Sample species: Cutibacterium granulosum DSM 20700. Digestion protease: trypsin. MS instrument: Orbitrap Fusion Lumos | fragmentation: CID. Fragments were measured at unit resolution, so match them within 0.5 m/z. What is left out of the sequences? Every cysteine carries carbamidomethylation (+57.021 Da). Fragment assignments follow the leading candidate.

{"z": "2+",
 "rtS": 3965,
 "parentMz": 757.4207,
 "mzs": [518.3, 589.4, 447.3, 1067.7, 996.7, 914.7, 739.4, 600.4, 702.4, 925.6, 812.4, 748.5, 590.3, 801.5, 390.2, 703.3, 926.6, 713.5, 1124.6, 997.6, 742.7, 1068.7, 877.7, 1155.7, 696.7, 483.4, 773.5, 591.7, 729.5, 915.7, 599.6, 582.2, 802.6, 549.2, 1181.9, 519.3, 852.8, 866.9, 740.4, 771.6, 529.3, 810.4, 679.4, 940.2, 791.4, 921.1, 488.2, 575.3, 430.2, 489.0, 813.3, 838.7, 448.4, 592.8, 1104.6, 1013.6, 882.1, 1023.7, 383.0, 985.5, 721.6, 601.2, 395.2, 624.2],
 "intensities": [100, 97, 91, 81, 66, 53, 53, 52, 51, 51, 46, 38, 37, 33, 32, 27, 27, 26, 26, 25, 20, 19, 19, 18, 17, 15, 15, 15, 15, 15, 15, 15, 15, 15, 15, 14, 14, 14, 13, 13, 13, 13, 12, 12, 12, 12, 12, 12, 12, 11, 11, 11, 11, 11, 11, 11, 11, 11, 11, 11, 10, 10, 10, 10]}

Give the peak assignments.
390.2 -> y4, 447.3 -> y5 +G, 518.3 -> y6 +A, 589.4 -> y7 +A, 702.4 -> y8 +L, 801.5 -> y9 +V, 914.7 -> y10 +I, 1013.6 -> y11 +V, 1155.7 -> y13 +AA, 430.2 -> b5, 600.4 -> b7 +AV, 713.5 -> b8 +I, 812.4 -> b9 +V, 925.6 -> b10 +L, 996.7 -> b11 +A, 1067.7 -> b12 +A, 1124.6 -> b13 +G, 582.2 -> b7-18, 748.5 -> precursor-18^2, 448.4 -> y5 13C, 519.3 -> y6 13C, 590.3 -> y7 13C, 601.2 -> b7 13C, 703.3 -> y8 13C, 802.6 -> y9 13C, 813.3 -> b9 13C, 915.7 -> y10 13C, 926.6 -> b10 13C, 997.6 -> b11 13C, 1068.7 -> b12 13C

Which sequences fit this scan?
* SDGVAAVIVLAAGGGTR: 99%

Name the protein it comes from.
Bifunctional protein GlmU (glmU, A0A9X5LSL4), residues 8 to 24.

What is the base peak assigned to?
The peak at m/z 518.3 is assigned to y6, which represents the last 6 residues (AGGGTR), charge 1+.

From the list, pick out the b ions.
b5, b7, b8, b9, b10, b11, b12 and b13.